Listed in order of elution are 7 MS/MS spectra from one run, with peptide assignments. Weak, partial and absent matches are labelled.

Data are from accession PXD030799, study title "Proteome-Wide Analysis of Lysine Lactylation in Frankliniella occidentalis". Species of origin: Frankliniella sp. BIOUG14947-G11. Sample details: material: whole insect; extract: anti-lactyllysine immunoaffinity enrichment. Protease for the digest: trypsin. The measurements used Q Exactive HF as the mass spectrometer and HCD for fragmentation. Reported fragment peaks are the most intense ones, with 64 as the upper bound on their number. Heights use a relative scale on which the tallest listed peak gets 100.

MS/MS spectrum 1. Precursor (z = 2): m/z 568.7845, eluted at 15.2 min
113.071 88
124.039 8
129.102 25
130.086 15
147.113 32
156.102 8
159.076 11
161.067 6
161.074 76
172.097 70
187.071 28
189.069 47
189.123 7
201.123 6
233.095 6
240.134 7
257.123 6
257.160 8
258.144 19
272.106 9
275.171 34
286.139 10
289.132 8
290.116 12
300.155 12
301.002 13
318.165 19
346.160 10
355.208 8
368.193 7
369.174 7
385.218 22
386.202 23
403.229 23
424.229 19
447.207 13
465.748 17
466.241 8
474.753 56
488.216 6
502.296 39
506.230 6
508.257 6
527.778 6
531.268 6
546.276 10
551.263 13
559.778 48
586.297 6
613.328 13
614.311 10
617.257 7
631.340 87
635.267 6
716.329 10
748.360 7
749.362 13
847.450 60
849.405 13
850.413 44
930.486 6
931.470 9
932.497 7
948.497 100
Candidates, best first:
1. GM[Oxidation]TK[Lactyl]EVQQK [fairly high, 90%]
Monoisotopic mass: 1135.5543 Da
Bond coverage: 6 of 8
Neutral mass: 1135.554 Da
Explained peaks: y1-H2O = 129.102, y1-NH3 = 130.086, y1 = 147.113, y2-H2O = 257.160, y2-NH3 = 258.144, y2 = 275.171, y3-H2O = 385.218, y3-NH3 = 386.202, y3 = 403.229, b4-H2O = 488.216, y4 = 502.296, b4 = 506.230, y8-H2O 2+ = 531.268, parent-H2O 2+ = 559.778, y5-H2O = 613.328, y5-NH3 = 614.311, b5-H2O = 617.257, y5 = 631.340, b5 = 635.267, b6-H2O = 716.329, y7 = 932.497

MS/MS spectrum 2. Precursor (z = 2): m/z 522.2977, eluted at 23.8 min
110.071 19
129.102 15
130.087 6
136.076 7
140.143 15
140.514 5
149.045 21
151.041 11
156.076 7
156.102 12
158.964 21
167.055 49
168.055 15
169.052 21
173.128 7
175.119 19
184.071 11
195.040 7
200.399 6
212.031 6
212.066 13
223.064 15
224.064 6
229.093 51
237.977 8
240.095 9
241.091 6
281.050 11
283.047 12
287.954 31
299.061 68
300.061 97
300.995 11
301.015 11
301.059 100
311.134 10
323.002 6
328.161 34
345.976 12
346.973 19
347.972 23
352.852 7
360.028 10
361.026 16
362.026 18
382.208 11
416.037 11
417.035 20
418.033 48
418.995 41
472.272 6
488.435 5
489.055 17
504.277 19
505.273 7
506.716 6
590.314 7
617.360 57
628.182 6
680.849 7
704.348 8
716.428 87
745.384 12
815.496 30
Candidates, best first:
1. NNVVIK[Lactyl]ER [fairly high, 90%]
Monoisotopic mass: 1042.5771 Da
Bond coverage: 5 of 7
Neutral mass: 1042.581 Da
Explained peaks: y1 = 175.119, b2-NH3 = 212.066, b2 = 229.093, b3-NH3 = 311.134, b3 = 328.161, y3 = 504.277, y4 = 617.360, y5 = 716.428, y6 = 815.496

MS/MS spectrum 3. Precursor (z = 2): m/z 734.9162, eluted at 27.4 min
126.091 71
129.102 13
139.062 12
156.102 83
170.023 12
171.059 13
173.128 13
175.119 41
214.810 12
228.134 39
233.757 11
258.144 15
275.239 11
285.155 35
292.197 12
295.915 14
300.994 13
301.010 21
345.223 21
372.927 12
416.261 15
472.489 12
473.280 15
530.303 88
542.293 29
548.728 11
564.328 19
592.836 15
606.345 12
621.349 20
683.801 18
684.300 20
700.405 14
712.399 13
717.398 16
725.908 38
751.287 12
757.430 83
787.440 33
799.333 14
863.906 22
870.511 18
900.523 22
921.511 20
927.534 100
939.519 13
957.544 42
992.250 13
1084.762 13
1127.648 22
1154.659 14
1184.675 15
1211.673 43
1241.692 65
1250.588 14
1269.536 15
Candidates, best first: unknown
Neutral mass: 1467.818 Da

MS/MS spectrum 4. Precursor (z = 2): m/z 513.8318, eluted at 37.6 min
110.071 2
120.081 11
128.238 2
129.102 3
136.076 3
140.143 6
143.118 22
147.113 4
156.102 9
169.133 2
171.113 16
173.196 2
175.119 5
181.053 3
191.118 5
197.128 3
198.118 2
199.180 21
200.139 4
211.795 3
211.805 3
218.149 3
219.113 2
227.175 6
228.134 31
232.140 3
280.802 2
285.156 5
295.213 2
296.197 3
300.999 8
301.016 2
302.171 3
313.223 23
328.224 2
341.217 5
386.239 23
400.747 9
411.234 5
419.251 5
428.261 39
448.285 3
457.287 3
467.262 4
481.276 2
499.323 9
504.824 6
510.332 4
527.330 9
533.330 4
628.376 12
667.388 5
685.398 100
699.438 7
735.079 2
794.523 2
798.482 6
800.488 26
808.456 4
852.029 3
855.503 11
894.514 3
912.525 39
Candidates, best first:
1. LLTK[Lactyl]IPAAK [low, 45%]
2. LLTK[Lactyl]LPAAK [low, 45%]
Neutral mass: 1025.649 Da
Explained peaks under the best match: y1-H2O = 129.102, y1 = 147.113, a2 = 199.180, y2-H2O = 200.139, y2 = 218.149, b2 = 227.175, b3 = 328.224, y4 = 386.239, y7 2+ = 400.747, y8-H2O 2+ = 448.285, y8 2+ = 457.287, y5 = 499.323, parent-H2O 2+ = 504.824, b4-H2O = 510.332, y6 = 699.438, y7 = 800.488

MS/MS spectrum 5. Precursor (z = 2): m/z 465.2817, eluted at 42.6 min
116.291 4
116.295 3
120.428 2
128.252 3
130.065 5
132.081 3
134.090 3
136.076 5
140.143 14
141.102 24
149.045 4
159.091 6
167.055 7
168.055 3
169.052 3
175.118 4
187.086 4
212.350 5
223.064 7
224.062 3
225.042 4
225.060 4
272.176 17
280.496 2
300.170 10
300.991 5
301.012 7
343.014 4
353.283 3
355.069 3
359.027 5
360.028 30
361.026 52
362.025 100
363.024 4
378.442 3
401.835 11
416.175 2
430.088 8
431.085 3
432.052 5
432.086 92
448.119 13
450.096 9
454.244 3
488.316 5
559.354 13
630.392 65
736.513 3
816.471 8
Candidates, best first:
1. LWAALK[Lactyl]R [fairly high, 90%]
Monoisotopic mass: 928.5494 Da
Bond coverage: 5 of 6
Neutral mass: 928.549 Da
Explained peaks: W immonium = 159.091, y1 = 175.118, a2 = 272.176, b2 = 300.170, y3 = 488.316, y4 = 559.354, y5 = 630.392, y6 = 816.471

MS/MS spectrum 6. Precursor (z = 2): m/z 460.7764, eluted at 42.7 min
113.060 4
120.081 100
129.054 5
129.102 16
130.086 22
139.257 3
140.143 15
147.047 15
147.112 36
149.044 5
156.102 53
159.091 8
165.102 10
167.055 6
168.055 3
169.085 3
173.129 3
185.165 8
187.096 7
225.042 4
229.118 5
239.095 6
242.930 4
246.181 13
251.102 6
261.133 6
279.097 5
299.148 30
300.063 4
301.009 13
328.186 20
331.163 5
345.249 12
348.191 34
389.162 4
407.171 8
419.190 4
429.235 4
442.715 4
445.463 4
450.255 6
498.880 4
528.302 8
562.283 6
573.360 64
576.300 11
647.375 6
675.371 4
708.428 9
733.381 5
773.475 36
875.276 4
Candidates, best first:
1. FK[Lactyl]IDVVK [fairly high, 90%]
Monoisotopic mass: 919.5379 Da
Bond coverage: 5 of 6
Neutral mass: 919.538 Da
Explained peaks: F immonium = 120.081, y1-H2O = 129.102, y1-NH3 = 130.086, y1 = 147.112, int(ID) = 229.118, y2 = 246.181, int(IDV) = 328.186, b2-NH3 = 331.163, y3 = 345.249, b2 = 348.191, int(K[Lactyl]ID) = 429.235, int(K[Lactyl]IDV) = 528.302, y5 = 573.360, b4 = 576.300, a5 = 647.375, b5 = 675.371, y6 = 773.475

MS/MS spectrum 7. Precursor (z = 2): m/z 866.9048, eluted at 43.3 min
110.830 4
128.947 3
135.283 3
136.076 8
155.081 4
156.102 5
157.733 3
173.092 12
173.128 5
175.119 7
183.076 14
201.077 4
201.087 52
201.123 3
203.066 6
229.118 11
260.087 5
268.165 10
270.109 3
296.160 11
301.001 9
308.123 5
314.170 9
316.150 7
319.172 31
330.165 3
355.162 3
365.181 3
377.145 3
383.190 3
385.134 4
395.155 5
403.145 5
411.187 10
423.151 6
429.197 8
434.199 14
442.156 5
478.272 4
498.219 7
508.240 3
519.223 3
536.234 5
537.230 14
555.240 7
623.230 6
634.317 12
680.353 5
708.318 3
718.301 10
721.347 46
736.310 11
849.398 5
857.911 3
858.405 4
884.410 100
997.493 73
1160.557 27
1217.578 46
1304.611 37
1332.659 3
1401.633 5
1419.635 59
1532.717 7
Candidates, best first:
1. EAIDSGYIYSK[Lactyl]DGSR [fairly high, 90%]
Monoisotopic mass: 1731.7952 Da
Bond coverage: 12 of 14
Neutral mass: 1731.795 Da
Explained peaks: Y immonium = 136.076, a2 = 173.092, y1 = 175.119, b2-H2O = 183.076, b2 = 201.087, int(ID-CO) = 201.123, int(DS) = 203.066, int(ID) = 229.118, int(DSG) = 260.087, b3-H2O = 296.160, int(SGY) = 308.123, b3 = 314.170, int(K[Lactyl]D) = 316.150, y3 = 319.172, b4-H2O = 411.187, int(DSGY) = 423.151, b4 = 429.197, y4 = 434.199, b5-H2O = 498.219, b6-H2O = 555.240, y5 = 634.317, a7 = 708.318, b7-H2O = 718.301, y6 = 721.347, b7 = 736.310, b8 = 849.398, y7 = 884.410, y8 = 997.493, y9 = 1160.557, y10 = 1217.578, y11 = 1304.611, y12-H2O = 1401.633, y12 = 1419.635, y13 = 1532.717